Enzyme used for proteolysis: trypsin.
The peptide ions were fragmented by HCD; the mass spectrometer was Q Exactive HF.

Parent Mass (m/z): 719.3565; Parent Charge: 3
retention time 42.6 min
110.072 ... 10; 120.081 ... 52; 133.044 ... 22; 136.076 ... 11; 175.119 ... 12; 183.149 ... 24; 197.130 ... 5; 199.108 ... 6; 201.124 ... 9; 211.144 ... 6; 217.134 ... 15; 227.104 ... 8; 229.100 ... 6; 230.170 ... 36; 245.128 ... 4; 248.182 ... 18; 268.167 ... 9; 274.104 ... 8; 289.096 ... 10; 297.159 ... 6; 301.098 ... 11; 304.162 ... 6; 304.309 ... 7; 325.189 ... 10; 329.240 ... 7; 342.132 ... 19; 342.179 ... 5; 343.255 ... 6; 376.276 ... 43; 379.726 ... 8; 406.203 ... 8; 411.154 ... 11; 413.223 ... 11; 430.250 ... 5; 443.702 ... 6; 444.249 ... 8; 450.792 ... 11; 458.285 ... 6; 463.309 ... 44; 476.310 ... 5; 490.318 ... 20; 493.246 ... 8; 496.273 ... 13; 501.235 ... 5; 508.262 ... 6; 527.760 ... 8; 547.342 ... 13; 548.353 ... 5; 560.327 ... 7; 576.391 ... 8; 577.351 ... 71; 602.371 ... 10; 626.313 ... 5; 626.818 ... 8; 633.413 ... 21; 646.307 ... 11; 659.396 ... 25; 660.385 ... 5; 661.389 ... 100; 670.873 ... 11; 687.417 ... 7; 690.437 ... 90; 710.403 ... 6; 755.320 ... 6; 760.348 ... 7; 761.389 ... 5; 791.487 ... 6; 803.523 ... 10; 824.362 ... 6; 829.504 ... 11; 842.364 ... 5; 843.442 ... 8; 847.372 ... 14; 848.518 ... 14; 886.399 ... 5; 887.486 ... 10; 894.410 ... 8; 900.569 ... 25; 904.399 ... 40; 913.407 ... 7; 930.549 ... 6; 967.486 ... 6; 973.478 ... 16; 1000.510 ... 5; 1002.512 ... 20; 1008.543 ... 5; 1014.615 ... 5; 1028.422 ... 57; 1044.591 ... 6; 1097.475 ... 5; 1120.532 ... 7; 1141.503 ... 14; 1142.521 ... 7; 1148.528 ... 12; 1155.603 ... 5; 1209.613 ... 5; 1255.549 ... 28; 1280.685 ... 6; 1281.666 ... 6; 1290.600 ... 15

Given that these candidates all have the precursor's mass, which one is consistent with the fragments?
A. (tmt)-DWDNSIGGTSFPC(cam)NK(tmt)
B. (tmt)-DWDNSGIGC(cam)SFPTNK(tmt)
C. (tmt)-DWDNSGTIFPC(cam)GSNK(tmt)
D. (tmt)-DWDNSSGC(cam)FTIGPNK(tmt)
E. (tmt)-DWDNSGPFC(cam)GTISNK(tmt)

Choose E, (tmt)-DWDNSGPFC(cam)GTISNK(tmt). Matches (b and y ions) = 5 for A, 6 for B, 7 for C, 5 for D and 13 for E.

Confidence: confident, 99%
Peak annotations: {"690.44": "y(4)", "577.35": "y(3)", "120.08": "imm. F", "376.28": "y(1)", "904.40": "b(6)", "230.17": "intact tag", "133.04": "imm. C(cam)", "490.32": "y(2)", "848.52": "y(6)", "847.37": "b(5)", "1148.53": "b(8)", "646.31": "b(3)", "560.33": "y(3)-NH3", "760.35": "b(4)", "1120.53": "a(8)", "791.49": "y(5)", "886.40": "b(6)-H2O", "1008.54": "y(7)", "1155.60": "y(8)"}